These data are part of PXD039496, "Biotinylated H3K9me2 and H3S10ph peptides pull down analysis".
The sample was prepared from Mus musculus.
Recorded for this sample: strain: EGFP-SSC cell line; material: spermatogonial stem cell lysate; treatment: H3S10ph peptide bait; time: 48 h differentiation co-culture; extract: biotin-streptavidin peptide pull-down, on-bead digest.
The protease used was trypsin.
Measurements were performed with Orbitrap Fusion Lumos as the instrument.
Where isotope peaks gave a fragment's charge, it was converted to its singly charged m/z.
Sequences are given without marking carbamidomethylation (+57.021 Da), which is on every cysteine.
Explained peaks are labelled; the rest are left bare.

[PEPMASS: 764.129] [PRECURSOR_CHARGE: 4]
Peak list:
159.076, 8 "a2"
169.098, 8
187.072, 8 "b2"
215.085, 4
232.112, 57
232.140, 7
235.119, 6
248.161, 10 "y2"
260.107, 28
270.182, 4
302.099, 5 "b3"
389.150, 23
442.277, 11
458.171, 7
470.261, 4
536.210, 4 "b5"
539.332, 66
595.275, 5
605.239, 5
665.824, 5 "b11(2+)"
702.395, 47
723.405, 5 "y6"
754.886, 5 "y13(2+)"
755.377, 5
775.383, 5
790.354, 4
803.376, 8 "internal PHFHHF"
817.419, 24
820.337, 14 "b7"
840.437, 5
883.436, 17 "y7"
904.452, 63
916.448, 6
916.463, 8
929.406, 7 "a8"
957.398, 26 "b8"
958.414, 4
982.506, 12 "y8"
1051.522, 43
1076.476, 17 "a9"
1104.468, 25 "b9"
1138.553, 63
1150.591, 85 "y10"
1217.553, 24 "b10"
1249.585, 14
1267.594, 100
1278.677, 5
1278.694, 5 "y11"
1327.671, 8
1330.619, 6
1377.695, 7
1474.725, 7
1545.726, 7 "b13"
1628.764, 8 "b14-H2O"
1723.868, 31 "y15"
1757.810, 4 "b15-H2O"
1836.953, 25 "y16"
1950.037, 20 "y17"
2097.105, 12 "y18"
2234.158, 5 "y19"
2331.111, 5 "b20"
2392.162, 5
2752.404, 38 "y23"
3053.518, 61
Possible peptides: {"DADPHFHHFLLSQTEKPAVCYQAITK": "very high"}
Chemical formula: C138H205N37O40S; Theoretical neutral mass: 3052.4865 Da; Intensity explained: 38%; Bond coverage: 15 of 25; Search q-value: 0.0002; Source protein: Cytokine-like nuclear factor N-PAC (Glyr1, Q922P9); Protein positions: 211-236; Organism: Mus musculus